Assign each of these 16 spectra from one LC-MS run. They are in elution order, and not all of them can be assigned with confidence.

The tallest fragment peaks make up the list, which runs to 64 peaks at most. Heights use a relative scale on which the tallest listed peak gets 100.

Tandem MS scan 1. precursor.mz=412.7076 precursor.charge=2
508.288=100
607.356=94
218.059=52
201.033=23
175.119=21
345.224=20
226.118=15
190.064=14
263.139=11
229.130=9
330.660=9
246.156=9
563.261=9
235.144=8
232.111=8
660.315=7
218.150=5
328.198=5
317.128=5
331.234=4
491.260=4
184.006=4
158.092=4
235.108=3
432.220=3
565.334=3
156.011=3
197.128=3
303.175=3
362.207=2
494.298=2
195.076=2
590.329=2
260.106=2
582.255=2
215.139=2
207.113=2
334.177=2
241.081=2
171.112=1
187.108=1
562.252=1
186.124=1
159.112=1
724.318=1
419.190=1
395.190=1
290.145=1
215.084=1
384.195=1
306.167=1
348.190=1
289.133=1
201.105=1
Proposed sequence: no reliable match

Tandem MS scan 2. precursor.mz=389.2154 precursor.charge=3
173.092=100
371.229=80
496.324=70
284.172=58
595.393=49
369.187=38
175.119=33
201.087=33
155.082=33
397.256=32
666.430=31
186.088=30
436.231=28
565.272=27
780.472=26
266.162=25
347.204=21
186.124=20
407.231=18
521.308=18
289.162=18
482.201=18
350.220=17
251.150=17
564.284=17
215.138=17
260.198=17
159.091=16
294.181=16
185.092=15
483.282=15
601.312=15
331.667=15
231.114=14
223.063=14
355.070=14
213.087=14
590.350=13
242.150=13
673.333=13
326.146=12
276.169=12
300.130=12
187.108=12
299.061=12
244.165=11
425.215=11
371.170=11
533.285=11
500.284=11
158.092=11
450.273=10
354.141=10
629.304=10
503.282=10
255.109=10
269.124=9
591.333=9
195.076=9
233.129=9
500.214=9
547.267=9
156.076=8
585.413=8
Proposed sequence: unknown

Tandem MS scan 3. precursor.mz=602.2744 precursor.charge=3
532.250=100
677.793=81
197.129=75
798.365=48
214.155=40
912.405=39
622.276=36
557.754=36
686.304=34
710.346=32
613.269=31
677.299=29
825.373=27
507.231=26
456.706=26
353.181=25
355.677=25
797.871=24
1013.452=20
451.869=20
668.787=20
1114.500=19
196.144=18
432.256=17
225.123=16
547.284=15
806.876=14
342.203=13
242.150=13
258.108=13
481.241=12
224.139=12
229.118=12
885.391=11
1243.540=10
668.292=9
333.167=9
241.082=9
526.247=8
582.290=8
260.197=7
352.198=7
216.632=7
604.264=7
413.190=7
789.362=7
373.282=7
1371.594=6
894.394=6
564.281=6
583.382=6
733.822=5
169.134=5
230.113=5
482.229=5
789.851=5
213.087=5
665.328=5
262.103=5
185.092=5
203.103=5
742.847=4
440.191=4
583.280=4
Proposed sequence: no reliable match

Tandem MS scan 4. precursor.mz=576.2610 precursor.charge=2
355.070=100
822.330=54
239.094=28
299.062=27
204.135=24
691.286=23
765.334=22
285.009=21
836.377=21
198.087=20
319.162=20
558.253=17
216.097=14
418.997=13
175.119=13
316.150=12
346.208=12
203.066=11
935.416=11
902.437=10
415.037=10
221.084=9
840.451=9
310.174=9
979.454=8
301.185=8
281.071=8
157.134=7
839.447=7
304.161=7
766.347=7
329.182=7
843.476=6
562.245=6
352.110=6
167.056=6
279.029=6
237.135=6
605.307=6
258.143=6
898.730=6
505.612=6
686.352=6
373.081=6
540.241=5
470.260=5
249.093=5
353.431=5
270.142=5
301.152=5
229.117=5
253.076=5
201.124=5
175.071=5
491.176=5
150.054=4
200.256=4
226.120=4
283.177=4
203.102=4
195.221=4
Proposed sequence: SDLAC[+57.0215]C[+57.0215]VAQK [80%]
Peak labels: 765.334 [y6]; 836.377 [y7]; 316.150 [b3]; 346.208 [y3]; 203.066 [b2]; 329.182 [y3-17]; 605.307 [y5]; 258.143 [y2-17]; 175.071 [a2]

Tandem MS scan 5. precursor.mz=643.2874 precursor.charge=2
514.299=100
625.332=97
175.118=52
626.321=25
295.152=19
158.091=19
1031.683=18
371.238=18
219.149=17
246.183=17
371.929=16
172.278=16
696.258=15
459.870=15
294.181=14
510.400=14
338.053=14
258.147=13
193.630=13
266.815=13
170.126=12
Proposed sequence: no reliable match

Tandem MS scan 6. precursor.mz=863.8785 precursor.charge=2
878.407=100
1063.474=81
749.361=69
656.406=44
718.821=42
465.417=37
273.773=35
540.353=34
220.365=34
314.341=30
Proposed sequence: RYSENVEGQENESVS [60%]
Peak labels: 878.407 [b7]; 1063.474 [b9]; 749.361 [b6]

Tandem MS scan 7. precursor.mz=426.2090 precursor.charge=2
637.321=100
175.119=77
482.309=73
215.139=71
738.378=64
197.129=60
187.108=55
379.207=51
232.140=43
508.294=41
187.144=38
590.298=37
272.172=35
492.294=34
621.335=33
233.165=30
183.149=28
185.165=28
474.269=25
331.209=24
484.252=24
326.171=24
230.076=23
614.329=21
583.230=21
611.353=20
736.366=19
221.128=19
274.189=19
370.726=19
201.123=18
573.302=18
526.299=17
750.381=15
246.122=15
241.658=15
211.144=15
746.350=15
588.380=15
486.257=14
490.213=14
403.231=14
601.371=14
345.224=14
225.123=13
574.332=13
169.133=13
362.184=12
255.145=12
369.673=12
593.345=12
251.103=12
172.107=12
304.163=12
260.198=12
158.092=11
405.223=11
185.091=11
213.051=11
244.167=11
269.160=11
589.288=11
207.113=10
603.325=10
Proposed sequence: unknown

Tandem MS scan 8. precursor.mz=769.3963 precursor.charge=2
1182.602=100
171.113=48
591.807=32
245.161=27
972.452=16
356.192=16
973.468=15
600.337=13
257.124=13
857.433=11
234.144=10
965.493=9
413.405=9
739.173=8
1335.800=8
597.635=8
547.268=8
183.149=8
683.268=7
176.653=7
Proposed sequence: not identified

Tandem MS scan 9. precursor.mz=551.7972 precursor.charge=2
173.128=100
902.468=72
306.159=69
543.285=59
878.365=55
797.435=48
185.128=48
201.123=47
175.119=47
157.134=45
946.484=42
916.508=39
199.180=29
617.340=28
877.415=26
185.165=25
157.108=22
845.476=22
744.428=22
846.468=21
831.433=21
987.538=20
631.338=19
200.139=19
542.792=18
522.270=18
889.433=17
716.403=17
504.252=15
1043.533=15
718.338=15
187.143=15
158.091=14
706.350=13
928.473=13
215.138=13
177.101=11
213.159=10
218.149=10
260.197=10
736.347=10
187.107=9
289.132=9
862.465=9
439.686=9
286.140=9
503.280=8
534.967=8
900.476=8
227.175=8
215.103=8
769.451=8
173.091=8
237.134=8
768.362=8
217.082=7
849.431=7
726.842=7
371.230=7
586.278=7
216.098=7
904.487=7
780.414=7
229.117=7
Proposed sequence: not identified
A peptide near this m/z would explain some peaks: LAATLQNEIK, charge 2, m/z 550.82; its peaks: 185.128 [b2]; 260.197 [y2]; 503.280 [y4]; 631.338 [y5]; 744.428 [y6]; 845.476 [y7]; 916.508 [y8]

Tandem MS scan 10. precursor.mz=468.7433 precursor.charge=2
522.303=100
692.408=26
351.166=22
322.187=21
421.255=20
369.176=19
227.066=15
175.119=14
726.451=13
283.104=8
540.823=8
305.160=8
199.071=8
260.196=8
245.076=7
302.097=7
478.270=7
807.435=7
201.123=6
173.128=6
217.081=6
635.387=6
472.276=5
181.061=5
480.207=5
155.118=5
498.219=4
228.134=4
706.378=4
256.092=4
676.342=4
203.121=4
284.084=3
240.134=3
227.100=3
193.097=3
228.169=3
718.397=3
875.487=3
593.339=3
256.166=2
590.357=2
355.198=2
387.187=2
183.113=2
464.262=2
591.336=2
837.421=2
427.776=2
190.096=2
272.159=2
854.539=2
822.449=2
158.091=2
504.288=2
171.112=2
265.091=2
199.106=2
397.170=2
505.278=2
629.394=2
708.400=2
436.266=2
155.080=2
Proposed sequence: not identified

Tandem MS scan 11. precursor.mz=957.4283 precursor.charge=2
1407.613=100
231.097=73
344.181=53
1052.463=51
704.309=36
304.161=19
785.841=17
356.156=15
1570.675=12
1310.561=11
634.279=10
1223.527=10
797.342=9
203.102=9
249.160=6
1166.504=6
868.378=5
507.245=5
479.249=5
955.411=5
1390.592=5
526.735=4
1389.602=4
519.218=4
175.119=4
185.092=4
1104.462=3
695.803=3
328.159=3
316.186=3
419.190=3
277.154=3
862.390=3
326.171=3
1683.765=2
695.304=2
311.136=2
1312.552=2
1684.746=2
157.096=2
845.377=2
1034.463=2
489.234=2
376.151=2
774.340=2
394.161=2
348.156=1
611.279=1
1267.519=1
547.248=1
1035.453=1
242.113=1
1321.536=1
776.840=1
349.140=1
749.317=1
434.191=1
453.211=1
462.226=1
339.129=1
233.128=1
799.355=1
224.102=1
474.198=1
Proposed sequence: no confident match

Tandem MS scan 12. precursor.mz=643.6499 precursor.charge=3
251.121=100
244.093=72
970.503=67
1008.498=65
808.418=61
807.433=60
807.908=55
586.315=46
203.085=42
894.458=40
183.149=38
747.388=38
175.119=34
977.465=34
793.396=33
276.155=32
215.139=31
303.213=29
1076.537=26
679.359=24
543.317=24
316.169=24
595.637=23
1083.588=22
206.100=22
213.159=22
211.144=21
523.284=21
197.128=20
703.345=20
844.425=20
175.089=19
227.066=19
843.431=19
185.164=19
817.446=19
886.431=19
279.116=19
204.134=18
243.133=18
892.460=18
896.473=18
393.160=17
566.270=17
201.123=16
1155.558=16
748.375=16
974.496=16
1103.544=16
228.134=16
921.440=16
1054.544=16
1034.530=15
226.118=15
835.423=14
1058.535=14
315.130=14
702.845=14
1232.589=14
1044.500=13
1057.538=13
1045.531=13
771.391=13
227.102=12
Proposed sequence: not identified

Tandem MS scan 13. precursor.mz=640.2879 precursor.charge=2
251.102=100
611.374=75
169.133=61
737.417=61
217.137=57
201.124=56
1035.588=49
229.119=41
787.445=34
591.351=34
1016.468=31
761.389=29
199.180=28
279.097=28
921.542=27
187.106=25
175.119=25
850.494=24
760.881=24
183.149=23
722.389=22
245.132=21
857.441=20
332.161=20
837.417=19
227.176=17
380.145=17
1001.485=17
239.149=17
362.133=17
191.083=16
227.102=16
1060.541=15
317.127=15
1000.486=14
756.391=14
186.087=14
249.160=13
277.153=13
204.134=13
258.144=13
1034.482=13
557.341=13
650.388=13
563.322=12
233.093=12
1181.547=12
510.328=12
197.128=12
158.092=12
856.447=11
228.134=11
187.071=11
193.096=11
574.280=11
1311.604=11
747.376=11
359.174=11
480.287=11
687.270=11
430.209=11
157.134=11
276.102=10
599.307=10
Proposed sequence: no peptide assigned

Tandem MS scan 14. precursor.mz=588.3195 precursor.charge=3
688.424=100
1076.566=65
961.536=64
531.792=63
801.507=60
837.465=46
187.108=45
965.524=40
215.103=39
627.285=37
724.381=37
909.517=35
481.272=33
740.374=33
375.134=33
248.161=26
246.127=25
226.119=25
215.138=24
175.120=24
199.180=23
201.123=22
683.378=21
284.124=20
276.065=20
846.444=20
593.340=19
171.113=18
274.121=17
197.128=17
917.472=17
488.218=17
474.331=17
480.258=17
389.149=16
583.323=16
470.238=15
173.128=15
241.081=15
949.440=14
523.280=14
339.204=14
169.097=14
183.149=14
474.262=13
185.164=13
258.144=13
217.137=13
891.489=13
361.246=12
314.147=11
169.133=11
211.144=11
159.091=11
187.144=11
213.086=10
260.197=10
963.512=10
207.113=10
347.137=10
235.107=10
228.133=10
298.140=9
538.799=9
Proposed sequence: AIKQM[+15.9949]VDC[+57.0215]LVDLLTK [95%]
Backbone bonds with an ion: 7 of 14
Peak labels: 688.424 [y6]; 1076.566 [y9]; 961.536 [y8]; 801.507 [y7]; 481.272 [y8(2+)]; 375.134 [int(VDC[+57.0215])]; 248.161 [y2]; 488.218 [int(VDC[+57.0215]L)]; 474.331 [y4]; 389.149 [int(DC[+57.0215]L)]; 361.246 [y3]

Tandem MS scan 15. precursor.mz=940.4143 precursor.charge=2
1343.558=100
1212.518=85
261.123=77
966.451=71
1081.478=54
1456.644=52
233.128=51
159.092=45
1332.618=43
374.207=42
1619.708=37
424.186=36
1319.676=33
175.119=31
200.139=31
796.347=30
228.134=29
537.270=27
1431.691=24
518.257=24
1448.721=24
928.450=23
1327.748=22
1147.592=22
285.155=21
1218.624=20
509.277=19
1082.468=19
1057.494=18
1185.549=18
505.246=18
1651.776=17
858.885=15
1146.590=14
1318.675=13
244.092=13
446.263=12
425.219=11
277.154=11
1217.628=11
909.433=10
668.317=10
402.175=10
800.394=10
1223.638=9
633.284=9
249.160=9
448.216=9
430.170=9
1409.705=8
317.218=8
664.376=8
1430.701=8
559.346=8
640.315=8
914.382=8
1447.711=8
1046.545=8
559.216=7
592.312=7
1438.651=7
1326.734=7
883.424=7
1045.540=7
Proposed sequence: unidentified

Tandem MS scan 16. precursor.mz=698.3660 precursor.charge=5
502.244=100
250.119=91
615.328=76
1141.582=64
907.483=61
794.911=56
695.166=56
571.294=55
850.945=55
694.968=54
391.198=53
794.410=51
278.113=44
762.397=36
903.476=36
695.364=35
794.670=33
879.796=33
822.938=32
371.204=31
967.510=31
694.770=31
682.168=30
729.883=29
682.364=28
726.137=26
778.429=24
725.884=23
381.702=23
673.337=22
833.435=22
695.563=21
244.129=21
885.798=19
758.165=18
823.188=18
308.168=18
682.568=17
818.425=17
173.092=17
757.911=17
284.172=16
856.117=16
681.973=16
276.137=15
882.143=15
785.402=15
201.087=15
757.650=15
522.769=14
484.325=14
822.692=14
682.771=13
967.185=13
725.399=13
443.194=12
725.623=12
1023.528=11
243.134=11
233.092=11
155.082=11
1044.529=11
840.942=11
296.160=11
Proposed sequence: EAIM[+15.9949]KPQLM[+15.9949]QLKGLSEQELRDLAAFIMSHK [90%]
Backbone bonds with an ion: 8 of 29
Peak labels: 502.244 [y4]; 615.328 [y5]; 695.166 [prec-17(5+) 13C]; 571.294 [b5-18]; 694.968 [prec-17(5+)]; 762.397 [y6]; 695.364 [prec-17(5+) 13C2]; 371.204 [y3]; 694.770 [prec-18(5+)]; 381.702 [y6(2+)]; 833.435 [y7]; 695.563 [prec-17(5+) 13C3]; 885.798 [b23(3+)]; 308.168 [y5(2+)]; 173.092 [a2]; 284.172 [y2]; 201.087 [b2]; 967.185 [y25(3+)]; 443.194 [b4-18]; 296.160 [b3-18]
Probable second peptide in the scan: NYLLELGFPHEYMPVLR, charge 3, m/z 697.70; its peaks: 278.113 [b2]; 391.198 [b3]; 484.325 [y4]; 778.429 [y6]; 1044.529 [y8]; 1141.582 [y9]

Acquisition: Sample species: Aquifex aeolicus. The sample: strain: VF5; material: cells; medium: SME mineral medium with thiosulfate under H2/CO2; time: late exponential phase; extract: total protein extract (5% SDS), S-Trap digestion. The protease used was trypsin. The instrument in this experiment was Q Exactive; ions were fragmented by HCD.